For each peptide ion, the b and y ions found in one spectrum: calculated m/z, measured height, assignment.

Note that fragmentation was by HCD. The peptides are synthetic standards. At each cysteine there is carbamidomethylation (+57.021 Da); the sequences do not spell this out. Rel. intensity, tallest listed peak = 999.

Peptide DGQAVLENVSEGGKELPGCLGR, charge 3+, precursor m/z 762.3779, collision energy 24
• 173.056	40 b2
• 301.114	240 b3
• 330.168	40 y6++
• 372.151	290 b4
• 471.220	160 b5
• 572.301	20 y11++
• 584.304	50 b6
• 659.329	170 y6
• 680.338	70 y13++
• 713.346	20 b7
• 729.872	40 y14++
• 757.360	60 b15++
• 772.413	20 y7
• 786.894	160 y15++
• 813.902	10 b16++
• 851.415	370 y16++
• 901.456	30 y8
• 907.957	999 y17++
• 926.458	10 b9
• 957.491	500 y18++
• 993.010	480 y19++
• 1143.594	20 y11
• 1359.669	10 y13

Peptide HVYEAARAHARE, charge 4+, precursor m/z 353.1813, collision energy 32
• 148.060	20 y1
• 237.135	519 b2
• 256.632	50 y4++
• 265.124	50 b4++
• 292.151	40 y5++
• 294.495	60 y8+++
• 304.162	70 y2
• 370.202	70 y6++
• 375.199	390 y3
• 400.198	360 b3
• 405.720	639 y7++
• 414.212	100 b7++
• 441.239	999 y8++
• 449.730	20 b8++
• 505.760	380 y9++
• 512.258	120 y4
• 529.241	110 b4
• 583.295	180 y5
• 587.292	270 y10++

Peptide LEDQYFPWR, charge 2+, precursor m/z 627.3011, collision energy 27
• 175.119	100 y1
• 243.134	539 b2
• 358.161	150 b3
• 361.198	50 y2
• 458.251	999 y3
• 486.219	110 b4
• 506.238	30 y7++
• 605.319	679 y4
• 649.283	100 b5
• 768.383	599 y5
• 796.351	50 b6
• 896.441	250 y6
• 1011.468	969 y7
• 1140.511	190 y8

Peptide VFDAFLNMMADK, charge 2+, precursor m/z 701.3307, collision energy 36
• 147.113	320 y1
• 247.144	480 b2
• 262.140	390 y2
• 333.177	609 y3
• 362.171	999 b3
• 433.208	80 b4
• 464.217	729 y4
• 595.258	639 y5
• 709.301	909 y6
• 822.385	839 y7
• 969.453	629 y8
• 1040.490	350 y9
• 1155.517	599 y10
• 1302.586	190 y11

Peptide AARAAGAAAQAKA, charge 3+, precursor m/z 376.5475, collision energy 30
• 143.081	693 b2
• 218.150	530 y2
• 285.161	92 b7++
• 289.187	194 y3
• 299.183	71 b3
• 320.680	51 b8++
• 370.220	51 b4
• 417.246	31 y4
• 441.257	82 b5
• 488.283	51 y5
• 493.281	999 y11++
• 498.278	163 b6
• 528.799	408 y12++
• 569.315	347 b7
• 640.353	173 b8
• 687.378	31 y8
• 839.448	296 b10

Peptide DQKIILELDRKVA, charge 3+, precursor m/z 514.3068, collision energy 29
• 189.123	111 y2
• 237.163	174 y4++
• 244.093	349 b2
• 317.218	16 y3
• 351.219	270 y6++
• 356.224	48 b6++
• 372.188	95 b3
• 415.740	111 y7++
• 420.745	16 b7++
• 472.282	254 y8++
• 473.319	63 y4
• 485.272	285 b4
• 528.824	428 y9++
• 585.366	619 y10++
• 588.346	222 y5
• 598.356	270 b5
• 649.414	999 y11++
• 676.898	190 b11++
• 701.430	317 y6
• 711.440	95 b6
• 713.443	32 y12++
• 726.433	48 b12++
• 830.473	254 y7
• 840.483	95 b7
• 943.557	159 y8
• 1056.641	48 y9

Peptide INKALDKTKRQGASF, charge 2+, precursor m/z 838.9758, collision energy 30
• 228.134	200 b2
• 356.229	400 b3
• 427.266	599 b4
• 540.350	200 b5
• 655.377	599 b6
• 665.337	400 y6
• 712.920	599 b13++
• 725.412	999 y13++
• 756.436	400 b14++
• 782.434	799 y14++
• 783.472	200 b7
• 793.432	400 y7
• 894.479	599 y8
• 1022.574	999 y9
• 1137.601	799 y10
• 1250.685	599 y11
• 1321.722	599 y12

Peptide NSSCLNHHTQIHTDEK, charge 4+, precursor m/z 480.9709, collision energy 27
• 147.113	160 y1
• 202.082	210 b2
• 276.155	490 y2
• 370.184	80 y9+++
• 415.871	50 y10+++
• 453.885	90 y11+++
• 477.218	140 b12+++
• 486.243	110 y8++
• 491.580	150 y12+++
• 492.230	130 y4
• 544.923	430 y13+++
• 549.243	40 b14+++
• 554.773	100 y9++
• 573.934	999 y14+++
• 590.252	80 b10++
• 602.944	599 y15+++
• 623.302	40 y10++
• 629.289	100 y5
• 680.324	120 y11++
• 736.866	100 y12++
• 742.373	100 y6
• 816.881	90 y13++

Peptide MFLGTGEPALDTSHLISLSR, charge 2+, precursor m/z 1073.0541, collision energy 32
• 175.119	40 y1
• 262.151	60 y2
• 279.116	280 b2
• 375.235	40 y3
• 392.200	60 b3
• 449.222	40 b4
• 462.267	260 y4
• 550.269	20 b5
• 575.351	130 y5
• 607.291	20 b6
• 621.346	40 y11++
• 656.865	20 y12++
• 688.435	100 y6
• 705.391	360 y13++
• 736.333	40 b7
• 769.912	20 y14++
• 798.423	30 y15++
• 825.494	90 y7
• 848.947	40 y16++
• 877.458	60 y17++
• 912.526	80 y8
• 934.000	60 y18++
• 1007.534	10 y19++
• 1013.574	250 y9
• 1128.601	220 y10
• 1241.685	110 y11
• 1312.722	80 y12
• 1409.775	999 y13
• 1457.673	20 b14
• 1538.817	50 y14
• 1570.757	10 b15
• 1595.839	130 y15
• 1683.841	20 b16
• 1696.886	40 y16
• 1753.908	80 y17
• 1866.992	10 y18